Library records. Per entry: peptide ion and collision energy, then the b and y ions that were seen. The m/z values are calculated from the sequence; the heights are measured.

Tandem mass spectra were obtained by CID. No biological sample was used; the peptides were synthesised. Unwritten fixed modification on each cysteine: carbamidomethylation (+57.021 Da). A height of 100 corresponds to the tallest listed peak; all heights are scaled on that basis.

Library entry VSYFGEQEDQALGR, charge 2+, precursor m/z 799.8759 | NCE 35
> 232.140 <14> [y2]
> 345.224 <19> [y3]
> 350.171 <6> [b3]
> 394.698 <1> [y7++]
> 416.262 <26> [y4]
> 458.728 <1> [y8++]
> 497.239 <8> [b4]
> 523.249 <1> [y9++]
> 544.320 <21> [y5]
> 551.760 <2> [y10++]
> 554.261 <3> [b5]
> 625.294 <44> [y11++]
> 659.347 <38> [y6]
> 683.304 <10> [b6]
> 706.826 <76> [y12++]
> 788.390 <42> [y7]
> 811.362 <6> [b7]
> 916.448 <50> [y8]
> 940.405 <12> [b8]
> 1045.491 <23> [y9]
> 1055.432 <14> [b9]
> 1102.512 <100> [y10]
> 1183.490 <13> [b10]
> 1249.581 <31> [y11]
> 1254.527 <14> [b11]
> 1367.611 <35> [b12]
> 1412.644 <2> [y12]
> 1424.633 <5> [b13]
> 1499.676 <1> [y13]

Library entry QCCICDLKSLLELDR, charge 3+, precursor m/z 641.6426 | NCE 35
> 175.119 <1> [y1]
> 202.119 <1> [y3++]
> 266.640 <1> [y4++]
> 289.096 <2> [b2]
> 290.146 <4> [y2]
> 323.182 <4> [y5++]
> 379.724 <1> [y6++]
> 403.230 <20> [y3]
> 423.240 <2> [y7++]
> 449.127 <1> [b3]
> 487.287 <19> [y8++]
> 532.273 <43> [y4]
> 539.728 <2> [b8++]
> 543.830 <100> [y9++]
> 562.211 <3> [b4]
> 583.244 <1> [b9++]
> 601.343 <16> [y10++]
> 645.357 <15> [y5]
> 681.358 <73> [y11++]
> 696.328 <1> [b11++]
> 722.242 <1> [b5]
> 737.900 <26> [y12++]
> 758.441 <15> [y6]
> 760.849 <2> [b12++]
> 817.916 <46> [y13++]
> 837.269 <8> [b6]
> 845.473 <51> [y7]
> 874.904 <3> [b14++]
> 897.931 <4> [y14++]
> 950.353 <4> [b7]
> 973.568 <5> [y8]
> 1078.448 <1> [b8]
> 1086.652 <1> [y9]
> 1165.480 <1> [b9]
> 1201.679 <1> [y10]
> 1278.564 <1> [b10]
> 1361.709 <1> [y11]
> 1391.648 <1> [b11]
> 1474.793 <1> [y12]

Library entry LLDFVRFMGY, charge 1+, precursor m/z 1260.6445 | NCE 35
> 489.271 <1> [b4]
> 517.212 <1> [y4]
> 588.339 <2> [b5]
> 673.313 <3> [y5]
> 744.440 <10> [b6]
> 772.381 <2> [y6]
> 891.509 <2> [b7]
> 919.449 <100> [y7]
> 1022.549 <3> [b8]
> 1034.476 <8> [y8]
> 1079.571 <7> [b9]
> 1147.560 <1> [y9]

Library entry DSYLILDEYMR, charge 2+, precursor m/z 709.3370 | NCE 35
> 203.066 <1> [b2]
> 306.159 <8> [y2]
> 357.150 <1> [y5++]
> 366.130 <13> [b3]
> 469.223 <17> [y3]
> 470.234 <2> [y7++]
> 479.214 <33> [b4]
> 526.776 <1> [y8++]
> 592.298 <53> [b5]
> 598.265 <21> [y4]
> 608.308 <12> [y9++]
> 651.824 <1> [y10++]
> 705.382 <1> [b6]
> 713.292 <1> [y5]
> 820.409 <7> [b7]
> 826.376 <100> [y6]
> 939.460 <51> [y7]
> 949.451 <9> [b8]
> 1052.544 <14> [y8]
> 1112.515 <11> [b9]
> 1215.608 <2> [y9]
> 1243.555 <12> [b10]